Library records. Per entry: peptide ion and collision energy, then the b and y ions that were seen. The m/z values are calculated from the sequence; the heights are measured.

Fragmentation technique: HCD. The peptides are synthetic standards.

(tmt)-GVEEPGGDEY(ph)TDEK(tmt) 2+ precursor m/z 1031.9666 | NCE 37
pic 287.192 / 40 = b1
pic 376.276 / 52 = y1
pic 386.260 / 48 = b2
pic 505.318 / 90 = y2
pic 515.303 / 86 = b3
pic 620.345 / 14 = y3
pic 644.345 / 100 = b4
pic 710.298 / 5 = y10++
pic 721.393 / 12 = y4
pic 741.398 / 6 = b5
pic 798.419 / 6 = b6
pic 855.441 / 4 = b7
pic 964.423 / 6 = y5
pic 970.468 / 26 = b8
pic 1093.465 / 8 = y6
pic 1099.510 / 7 = b9
pic 1208.492 / 3 = y7
pic 1265.514 / 6 = y8
pic 1322.535 / 6 = y9
pic 1342.540 / 2 = b10
pic 1419.588 / 18 = y10
pic 1558.615 / 7 = b12
pic 1687.657 / 2 = b13

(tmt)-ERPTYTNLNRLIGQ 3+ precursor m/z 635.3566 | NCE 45
pic 147.076 / 37 = y1
pic 204.098 / 48 = y2
pic 258.161 / 21 = b2++
pic 306.687 / 3 = b3++
pic 317.182 / 5 = y3
pic 357.211 / 6 = b4++
pic 359.213 / 30 = b1
pic 438.742 / 7 = b5++
pic 489.266 / 20 = b6++
pic 515.314 / 9 = b2
pic 546.288 / 100 = b7++
pic 586.367 / 8 = y5
pic 602.830 / 25 = b8++
pic 612.367 / 2 = b3
pic 646.852 / 3 = y11++
pic 659.851 / 35 = b9++
pic 695.378 / 8 = y12++
pic 700.410 / 17 = y6
pic 713.414 / 2 = b4
pic 737.902 / 3 = b10++
pic 813.494 / 12 = y7
pic 876.478 / 4 = b5
pic 927.537 / 11 = y8
pic 977.525 / 5 = b6
pic 1028.585 / 13 = y9
pic 1091.568 / 10 = b7
pic 1191.648 / 3 = y10
pic 1292.696 / 2 = y11
pic 1318.695 / 5 = b9
pic 1389.749 / 7 = y12

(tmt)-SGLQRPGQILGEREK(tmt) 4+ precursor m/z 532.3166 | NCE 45
pic 317.202 / 18 = b1
pic 331.213 / 17 = y3++
pic 374.224 / 74 = b2
pic 376.276 / 54 = y1
pic 386.237 / 22 = b5++
pic 424.245 / 11 = y5++
pic 463.274 / 20 = b7++
pic 480.787 / 12 = y6++
pic 487.308 / 100 = b3
pic 505.318 / 49 = y2
pic 527.304 / 73 = b8++
pic 537.329 / 10 = y7++
pic 547.320 / 11 = y12+++
pic 583.846 / 20 = b9++
pic 601.359 / 6 = y8++
pic 604.021 / 5 = y14+++
pic 615.366 / 36 = b4
pic 629.869 / 31 = y9++
pic 640.388 / 12 = b10++
pic 668.899 / 12 = b11++
pic 678.396 / 77 = y10++
pic 733.420 / 11 = b12++
pic 756.446 / 4 = y11++
pic 790.462 / 7 = y4
pic 847.484 / 7 = y5
pic 925.542 / 3 = b7
pic 960.568 / 9 = y6
pic 1053.600 / 3 = b8
pic 1258.732 / 4 = y9

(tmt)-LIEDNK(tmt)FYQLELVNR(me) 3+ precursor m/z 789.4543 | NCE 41
pic 189.135 / 85 = y1
pic 303.178 / 11 = y2
pic 343.254 / 100 = b1
pic 402.246 / 8 = y3
pic 456.338 / 29 = b2
pic 515.330 / 28 = y4
pic 585.381 / 16 = b3
pic 586.358 / 28 = b6++
pic 644.373 / 10 = y5
pic 659.892 / 18 = b7++
pic 700.408 / 35 = b4
pic 741.424 / 12 = b8++
pic 757.457 / 10 = y6
pic 776.956 / 2 = y10++
pic 805.453 / 15 = b9++
pic 814.451 / 7 = b5
pic 833.978 / 6 = y11++
pic 861.995 / 4 = b10++
pic 885.515 / 6 = y7
pic 891.491 / 2 = y12++
pic 926.516 / 7 = b11++
pic 956.012 / 1 = y13++
pic 1012.554 / 2 = y14++
pic 1048.579 / 9 = y8
pic 1195.647 / 6 = y9

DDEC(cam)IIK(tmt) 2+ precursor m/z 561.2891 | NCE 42
pic 231.061 / 42 = b2
pic 360.104 / 20 = b3
pic 376.276 / 88 = y1
pic 489.360 / 100 = y2
pic 520.134 / 4 = b4
pic 602.444 / 26 = y3
pic 762.474 / 8 = y4

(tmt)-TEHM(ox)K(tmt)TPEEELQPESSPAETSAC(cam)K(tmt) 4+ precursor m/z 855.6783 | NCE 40
pic 268.657 / 10 = y2++
pic 304.175 / 2 = y3++
pic 331.218 / 8 = b1
pic 347.691 / 1 = y4++
pic 372.681 / 3 = b4++
pic 376.276 / 54 = y1
pic 401.558 / 4 = b6+++
pic 460.260 / 22 = b2
pic 476.923 / 6 = b8+++
pic 519.938 / 12 = b9+++
pic 536.306 / 100 = y2
pic 546.781 / 9 = y8++
pic 551.310 / 8 = b5++
pic 562.952 / 32 = b10+++
pic 597.319 / 16 = b3
pic 600.646 / 9 = b11+++
pic 601.834 / 21 = b6++
pic 607.344 / 68 = y3
pic 643.333 / 8 = b12+++
pic 694.376 / 80 = y4
pic 714.881 / 14 = b8++
pic 744.355 / 3 = b4
pic 779.403 / 20 = b9++
pic 795.423 / 61 = y5
pic 843.924 / 74 = b10++
pic 900.466 / 51 = b11++
pic 924.466 / 32 = y6
pic 964.495 / 65 = b12++
pic 995.503 / 21 = y7
pic 1077.543 / 5 = b14++
pic 1092.556 / 53 = y8
pic 1101.613 / 4 = b5
pic 1179.588 / 8 = y9
pic 1202.660 / 5 = b6
pic 1266.620 / 7 = y10
pic 1492.715 / 6 = y12

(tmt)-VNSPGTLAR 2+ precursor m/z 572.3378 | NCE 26
pic 175.119 / 100 = y1
pic 329.239 / 42 = b1
pic 443.282 / 12 = b2
pic 530.314 / 25 = b3
pic 614.362 / 18 = y6
pic 684.388 / 7 = b5
pic 701.394 / 15 = y7
pic 785.435 / 27 = b6
pic 815.437 / 65 = y8
pic 898.520 / 31 = b7
pic 969.557 / 59 = b8